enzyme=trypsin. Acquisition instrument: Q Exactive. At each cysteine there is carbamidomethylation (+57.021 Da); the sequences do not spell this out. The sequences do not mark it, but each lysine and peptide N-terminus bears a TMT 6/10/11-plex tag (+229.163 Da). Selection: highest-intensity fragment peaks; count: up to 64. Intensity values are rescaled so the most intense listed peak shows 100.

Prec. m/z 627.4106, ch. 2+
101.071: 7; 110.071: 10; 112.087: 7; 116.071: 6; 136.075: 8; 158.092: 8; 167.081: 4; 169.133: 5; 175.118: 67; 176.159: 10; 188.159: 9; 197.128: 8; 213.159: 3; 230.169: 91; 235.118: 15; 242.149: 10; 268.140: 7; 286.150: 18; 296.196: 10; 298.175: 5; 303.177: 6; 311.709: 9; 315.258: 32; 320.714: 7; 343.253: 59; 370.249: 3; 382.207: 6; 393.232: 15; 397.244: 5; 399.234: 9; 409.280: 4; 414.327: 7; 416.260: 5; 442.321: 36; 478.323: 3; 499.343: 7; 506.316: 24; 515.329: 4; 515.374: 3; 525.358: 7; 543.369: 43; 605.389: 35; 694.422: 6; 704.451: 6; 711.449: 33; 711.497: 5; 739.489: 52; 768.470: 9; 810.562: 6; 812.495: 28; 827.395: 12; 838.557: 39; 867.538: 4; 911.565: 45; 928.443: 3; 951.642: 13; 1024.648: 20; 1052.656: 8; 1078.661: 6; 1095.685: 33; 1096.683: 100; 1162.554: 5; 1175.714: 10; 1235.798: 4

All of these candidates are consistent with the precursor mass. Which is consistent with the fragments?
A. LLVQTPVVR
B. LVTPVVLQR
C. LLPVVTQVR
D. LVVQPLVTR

LVTPVVLQR, choice B. Counting the matched b and y ions gives 3 for A, 13 for B, 3 for C and 5 for D.

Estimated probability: 99%
Ion assignments:
- 175.118: y(1) +R
- 303.177: y(2) +Q
- 416.260: y(3) +L
- 515.329: y(4) +V
- 711.449: y(6) +PV
- 812.495: y(7) +T
- 911.565: y(8) +V
- 343.253: b(1) +L
- 442.321: b(2) +V
- 543.369: b(3) +T
- 739.489: b(5) +PV
- 838.557: b(6) +V
- 951.642: b(7) +L
- 158.092: y(1)-NH3
- 286.150: y(2)-NH3
- 399.234: y(3)-NH3
- 694.422: y(6)-NH3
- 525.358: b(3)-H2O
- 315.258: a(1)
- 414.327: a(2)
- 515.374: a(3)
- 711.497: a(5)
- 810.562: a(6)
- 169.133: int PV-CO
- 197.128: int PV
- 213.159: int VL
- 242.149: int LQ
- 296.196: int PVV
- 298.175: int VTP
- 397.244: int VTPV
- 409.280: int PVVL
- 101.071: immonium Q
- 112.087: immonium R-NH3
- 230.169: whole tag